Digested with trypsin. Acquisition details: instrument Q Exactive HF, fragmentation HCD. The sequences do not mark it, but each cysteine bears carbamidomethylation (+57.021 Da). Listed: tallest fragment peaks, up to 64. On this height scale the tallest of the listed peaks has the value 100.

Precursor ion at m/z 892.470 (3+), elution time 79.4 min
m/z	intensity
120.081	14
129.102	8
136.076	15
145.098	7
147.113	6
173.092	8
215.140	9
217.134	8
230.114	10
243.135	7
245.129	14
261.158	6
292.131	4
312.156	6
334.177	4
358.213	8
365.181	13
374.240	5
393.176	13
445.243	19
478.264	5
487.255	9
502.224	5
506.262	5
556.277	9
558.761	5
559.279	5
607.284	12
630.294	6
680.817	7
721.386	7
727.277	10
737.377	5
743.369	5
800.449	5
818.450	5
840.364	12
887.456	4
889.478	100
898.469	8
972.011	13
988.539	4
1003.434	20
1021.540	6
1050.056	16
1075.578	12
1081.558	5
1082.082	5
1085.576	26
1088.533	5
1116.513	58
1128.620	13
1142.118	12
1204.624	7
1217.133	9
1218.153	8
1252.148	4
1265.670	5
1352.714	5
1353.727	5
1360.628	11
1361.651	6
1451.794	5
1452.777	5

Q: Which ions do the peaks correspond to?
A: 120.081: immonium F | 129.102: y1-H2O | 136.076: immonium Y | 145.098: a2 | 147.113: y1 | 173.092: b2 | 230.114: b3 | 261.158: y2 | 292.131: int. AGY | 334.177: int. GYI | 365.181: a4 | 374.240: y3 | 393.176: b4 | 478.264: a5 | 506.262: b5 | 559.279: b6-H2O | 818.450: y16^2 | 889.478: y17-H2O^2 | 898.469: y17^2 | 972.011: y18^2 | 1021.540: y19^2 | 1050.056: y20^2 | 1085.576: y21^2 | 1128.620: y11 | 1142.118: y22^2 | 1252.148: y24^2 | 1265.670: y12 | 1352.714: y13 | 1353.727: y13 M+1 | 1451.794: y14

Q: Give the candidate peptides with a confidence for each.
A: TAGYIAGVFCAIVSHPADSVVSVLNK (secure, 99%)

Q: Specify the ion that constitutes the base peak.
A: The ion at m/z 889.478 is y17-H2O^2, corresponding to the last 17 residues (CAIVSHPADSVVSVLNK), charge 2+ after loss of water.

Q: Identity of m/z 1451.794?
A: Assignment for m/z 1451.794: y14, i.e. the last 14 residues (VSHPADSVVSVLNK), charge 1+.

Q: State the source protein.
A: L-lactate dehydrogenase (LDHB, A0A8D3D682), residues 262 to 287 (other genes whose proteins hold it: 2).

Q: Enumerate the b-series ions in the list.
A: b2, b3, b4 and b5.